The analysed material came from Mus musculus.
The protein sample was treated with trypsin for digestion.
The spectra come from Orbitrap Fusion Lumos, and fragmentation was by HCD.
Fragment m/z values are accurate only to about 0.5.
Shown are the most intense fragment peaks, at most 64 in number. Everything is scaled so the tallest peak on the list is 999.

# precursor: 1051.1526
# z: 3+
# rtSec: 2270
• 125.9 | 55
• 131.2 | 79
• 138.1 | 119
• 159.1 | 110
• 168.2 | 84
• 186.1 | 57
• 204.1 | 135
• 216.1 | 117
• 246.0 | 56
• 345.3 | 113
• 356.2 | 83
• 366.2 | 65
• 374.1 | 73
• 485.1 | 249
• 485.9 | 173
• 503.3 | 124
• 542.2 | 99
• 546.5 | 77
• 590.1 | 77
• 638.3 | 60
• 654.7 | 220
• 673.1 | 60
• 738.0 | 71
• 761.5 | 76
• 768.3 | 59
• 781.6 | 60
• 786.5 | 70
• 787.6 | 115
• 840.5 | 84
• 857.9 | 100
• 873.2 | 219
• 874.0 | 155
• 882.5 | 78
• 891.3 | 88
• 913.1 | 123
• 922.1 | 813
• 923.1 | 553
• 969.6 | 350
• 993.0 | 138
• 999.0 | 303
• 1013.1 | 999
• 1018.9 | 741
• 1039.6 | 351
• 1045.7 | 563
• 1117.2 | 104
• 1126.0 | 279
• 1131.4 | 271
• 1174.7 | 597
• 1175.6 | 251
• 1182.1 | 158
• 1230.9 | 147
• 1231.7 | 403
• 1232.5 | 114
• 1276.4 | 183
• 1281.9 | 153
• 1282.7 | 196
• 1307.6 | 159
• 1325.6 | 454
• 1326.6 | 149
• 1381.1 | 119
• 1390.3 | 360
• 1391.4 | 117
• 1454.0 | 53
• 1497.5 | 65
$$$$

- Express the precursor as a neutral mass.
  The calculation (m/z − 1.00728) × 3 returns 3150.436 Da.

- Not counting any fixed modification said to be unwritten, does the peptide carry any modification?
  Yes. Modification list: phosphorylation on S18.

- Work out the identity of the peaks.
  y9 969.6, y10^2+ 542.2, y12 1307.6, y12^2+ 654.7, y13^2+ 738.0, y14^2+ 781.6, y17^2+ 922.1, y22^2+ 1174.7, y23^2+ 1230.9, y24^2+ 1281.9, y28^2+ 1497.5, b2 159.1, b3 246.0, b4 374.1, b5 503.3, b6 590.1, b9 891.3, y17-18^2+ 913.1, y23-98^2+ 1182.1, y25-98^2+ 1276.4, b4-18 356.2, b8-18 786.5, a2 131.2, b5-18 or y9^2+ 485.1, y21^2+ or b22-18^2+ 1131.4, p-98^3+ 1018.9

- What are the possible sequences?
  SASQESTLSDDSTPPSSS[+79.9663]PKIPGGPRQETK - 85%; else SASQESTLSDDSTPPSS[+79.9663]SPKIPGGPRQETK - 10%
These differ only in where the modification sits.

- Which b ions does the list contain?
  b2, b3, b4, b5, b6 and b9.

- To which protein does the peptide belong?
  Sterile alpha motif domain-containing protein 14 (Samd14, Q8K070), residues 271 to 300.

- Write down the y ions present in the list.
  y9, y10, y12, y13, y14, y17, y22, y23, y24 and y28.